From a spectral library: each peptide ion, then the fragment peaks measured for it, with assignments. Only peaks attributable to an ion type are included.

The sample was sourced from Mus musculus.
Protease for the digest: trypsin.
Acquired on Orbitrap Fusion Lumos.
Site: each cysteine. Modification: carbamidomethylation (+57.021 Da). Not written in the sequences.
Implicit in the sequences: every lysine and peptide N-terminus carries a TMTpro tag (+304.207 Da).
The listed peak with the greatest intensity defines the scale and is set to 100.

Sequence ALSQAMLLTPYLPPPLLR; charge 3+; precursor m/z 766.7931
(104.053, 22) imm(M); (136.076, 15) imm(Y); (175.120, 14) y1; (233.130, 14) internal PY-CO; (261.125, 23) internal PY; (305.218, 14) intact tag; (376.255, 16) b1; (489.340, 26) b2;
(576.363, 11) b3; (578.368, 17) y5-NH3; (675.425, 23) y6-NH3; (692.448, 91) y6; (704.430, 45) b4; (747.477, 11) a5; (775.468, 100) b5; (805.532, 12) y7;
(906.513, 52) b6; (968.603, 12) y8; (1019.593, 24) b7; (1065.654, 79) y9; (1166.710, 16) y10
Assignment confidence: almost certain, 99%

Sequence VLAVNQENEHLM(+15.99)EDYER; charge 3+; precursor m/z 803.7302
(101.072, 11) imm(Q); (102.056, 5) imm(E); (110.072, 75) imm(H); (112.088, 5) imm(R-NH3); (136.076, 17) imm(Y); (171.114, 6) internal AV; (175.120, 42) y1; (223.157, 7) internal HL-CO;
(226.084, 7) internal EN-H2O; (243.110, 10) internal NQ; (244.095, 5) internal EN; (249.102, 6) internal EH-H2O; (251.152, 6) internal HL; (267.111, 5) internal EH; (284.199, 7) internal LAV; (305.216, 16) intact tag;
(376.291, 9) a1; (404.285, 42) b1; (467.227, 49) y3; (517.369, 53) b2; (522.747, 9) y8-CH4SO++; (554.741, 6) y8++; (560.411, 5) a3; (582.253, 15) y4;
(588.406, 100) b3; (659.484, 7) a4; (687.476, 60) b4; (711.301, 13) y5; (719.889, 6) b10++; (794.335, 53) y6-CH4SO; (801.522, 28) b5; (858.327, 9) y6;
(907.418, 44) y7-CH4SO; (929.568, 4) b6; (971.421, 10) y7; (1044.481, 32) y8-CH4SO; (1058.625, 7) b7; (1172.682, 8) b8; (1173.520, 7) y9-CH4SO; (1284.672, 5) b9-NH3;
(1301.716, 10) b9; (1416.614, 9) y11-CH4SO
Assignment confidence: almost certain, 99%

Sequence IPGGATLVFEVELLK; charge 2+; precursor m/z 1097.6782
(283.142, 12) internal PGGA; (305.217, 44) intact tag; (384.189, 8) internal PGGAT; (390.306, 55) a1; (418.299, 100) b1; (451.325, 29) y1; (497.274, 16) internal PGGATL; (564.414, 16) y2;
(677.495, 16) y3; (801.483, 12) b6; (806.534, 12) y4; (905.611, 8) y5; (914.578, 11) b7; (1181.699, 13) y7
Assignment confidence: almost certain, 99%

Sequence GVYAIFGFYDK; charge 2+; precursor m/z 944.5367
(120.082, 17) imm(F); (136.076, 8) imm(Y); (305.215, 48) intact tag; (362.238, 33) b1; (433.312, 18) a2; (451.323, 65) y1; (461.307, 52) b2; (566.352, 16) y2;
(596.374, 15) a3; (624.370, 66) b3; (667.416, 15) a4; (695.409, 100) b4; (729.413, 23) y3; (780.498, 13) a5; (808.490, 45) b5; (876.483, 9) y4;
(933.503, 24) y5; (955.566, 16) b6; (1012.581, 12) b7; (1080.573, 23) y6; (1437.757, 5) b10
Assignment confidence: almost certain, 99%

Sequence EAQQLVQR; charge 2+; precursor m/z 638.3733
(101.072, 29) imm(Q); (112.087, 11) imm(R-NH3); (158.093, 13) y1-NH3; (175.120, 100) y1; (286.151, 23) y2-NH3; (303.181, 21) y2; (305.216, 8) intact tag; (328.164, 25) internal AQQ;
(341.221, 8) internal QLV; (370.207, 7) internal QQL; (385.222, 12) y3-NH3; (402.244, 16) y3; (406.261, 9) a1; (434.259, 38) b1; (441.247, 14) internal AQQL; (505.299, 36) b2;
(515.331, 15) y4; (633.356, 46) b3; (643.391, 14) y5; (733.417, 14) a4; (761.415, 91) b4; (771.443, 13) y6; (842.489, 98) y7; (874.493, 38) b5;
(973.575, 12) b6
Assignment confidence: almost certain, 99%